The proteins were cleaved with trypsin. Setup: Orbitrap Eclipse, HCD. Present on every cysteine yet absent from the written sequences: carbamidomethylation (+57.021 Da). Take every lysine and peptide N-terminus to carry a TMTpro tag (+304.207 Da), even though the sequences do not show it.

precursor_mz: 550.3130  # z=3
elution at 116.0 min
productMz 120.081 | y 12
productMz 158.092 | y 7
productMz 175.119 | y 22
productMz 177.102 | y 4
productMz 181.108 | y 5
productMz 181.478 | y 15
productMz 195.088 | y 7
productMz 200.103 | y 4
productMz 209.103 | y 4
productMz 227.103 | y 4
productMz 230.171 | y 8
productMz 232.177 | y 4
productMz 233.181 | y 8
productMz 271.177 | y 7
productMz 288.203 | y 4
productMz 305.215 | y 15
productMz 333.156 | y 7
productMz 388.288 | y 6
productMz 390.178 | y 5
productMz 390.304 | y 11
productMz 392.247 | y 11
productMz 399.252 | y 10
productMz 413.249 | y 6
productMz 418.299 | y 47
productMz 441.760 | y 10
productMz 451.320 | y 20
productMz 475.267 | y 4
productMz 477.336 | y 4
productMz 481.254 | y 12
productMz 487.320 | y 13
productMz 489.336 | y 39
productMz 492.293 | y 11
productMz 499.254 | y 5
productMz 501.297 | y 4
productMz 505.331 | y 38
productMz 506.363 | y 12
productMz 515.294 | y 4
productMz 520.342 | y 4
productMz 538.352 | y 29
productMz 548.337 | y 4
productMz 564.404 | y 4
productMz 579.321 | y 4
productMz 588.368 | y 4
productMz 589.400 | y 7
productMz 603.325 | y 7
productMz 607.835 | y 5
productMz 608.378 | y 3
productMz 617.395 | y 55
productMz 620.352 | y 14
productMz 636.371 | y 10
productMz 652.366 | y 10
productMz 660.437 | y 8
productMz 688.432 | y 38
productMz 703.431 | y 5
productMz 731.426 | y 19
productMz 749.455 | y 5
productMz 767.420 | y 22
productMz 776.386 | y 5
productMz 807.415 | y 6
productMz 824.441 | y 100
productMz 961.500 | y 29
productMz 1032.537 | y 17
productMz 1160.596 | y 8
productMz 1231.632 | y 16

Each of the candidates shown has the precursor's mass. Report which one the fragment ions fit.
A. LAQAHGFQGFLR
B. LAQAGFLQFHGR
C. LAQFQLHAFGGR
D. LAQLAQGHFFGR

Result: A, LAQAHGFQGFLR.

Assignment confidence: almost certain, 99%
Peaks accounted for:
  175.119 y1
  288.203 y2
  492.293 y4
  620.352 y5
  767.420 y6
  824.441 y7
  961.500 y8
  481.254 y8^2
  1032.537 y9
  1160.596 y10
  1231.632 y11
  418.299 b1
  489.336 b2
  617.395 b3
  688.432 b4
  413.249 b5^2
  441.760 b6^2
  515.294 b7^2
  579.321 b8^2
  607.835 b9^2
  158.092 y1-NH3
  271.177 y2-NH3
  475.267 y4-NH3
  603.325 y5-NH3
  807.415 y7-NH3
  390.304 a1
  589.400 a3
  660.437 a4
  181.108 int(AH-CO)
  195.088 int(HG)
  200.103 int(AQ)
  209.103 int(AH)
  333.156 int(GFQ)
  390.178 int(GFQG)
  120.081 F immonium
  305.215 whole tag